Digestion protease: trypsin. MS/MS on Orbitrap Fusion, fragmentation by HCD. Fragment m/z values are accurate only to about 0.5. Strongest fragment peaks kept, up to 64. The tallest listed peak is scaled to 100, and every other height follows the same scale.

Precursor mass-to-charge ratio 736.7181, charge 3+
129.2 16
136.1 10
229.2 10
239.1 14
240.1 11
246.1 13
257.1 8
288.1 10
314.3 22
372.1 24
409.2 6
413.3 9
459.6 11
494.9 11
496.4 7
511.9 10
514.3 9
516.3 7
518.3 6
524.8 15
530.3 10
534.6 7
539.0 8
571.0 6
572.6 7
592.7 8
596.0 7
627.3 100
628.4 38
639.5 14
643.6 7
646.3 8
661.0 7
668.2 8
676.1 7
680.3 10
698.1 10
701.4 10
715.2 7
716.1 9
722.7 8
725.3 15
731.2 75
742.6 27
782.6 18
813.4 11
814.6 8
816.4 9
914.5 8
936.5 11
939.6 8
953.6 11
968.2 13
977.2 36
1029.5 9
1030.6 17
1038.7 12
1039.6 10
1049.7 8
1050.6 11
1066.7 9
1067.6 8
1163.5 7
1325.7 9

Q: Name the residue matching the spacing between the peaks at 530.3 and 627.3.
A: The gap comes to 97.0. The residue that fits is proline (P), residue mass 97.1.

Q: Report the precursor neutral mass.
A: 2207.132 Da, the result of (m/z minus 1.00728) times 3.

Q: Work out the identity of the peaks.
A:
246.1 → y2
530.3 → y5
627.3 → y6
314.3 → y6++
813.4 → y8
914.5 → y9
1029.5 → y10
257.1 → b2
129.2 → b2++
953.6 → b9
239.1 → b2-H2O
936.5 → b9-NH3
524.8 → b10-H2O++
782.6 → b15-H2O++
229.2 → a2 or y2-NH3

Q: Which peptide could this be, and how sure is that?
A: QQPVRGEGTLIDTADPGVQAR (confidence 99%)

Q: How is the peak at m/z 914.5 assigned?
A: What appears at m/z 914.5 is y9, namely the last 9 residues (TADPGVQAR), charge 1+.

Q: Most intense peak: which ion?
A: m/z 627.3 = y6; the last 6 residues (PGVQAR), charge 1+.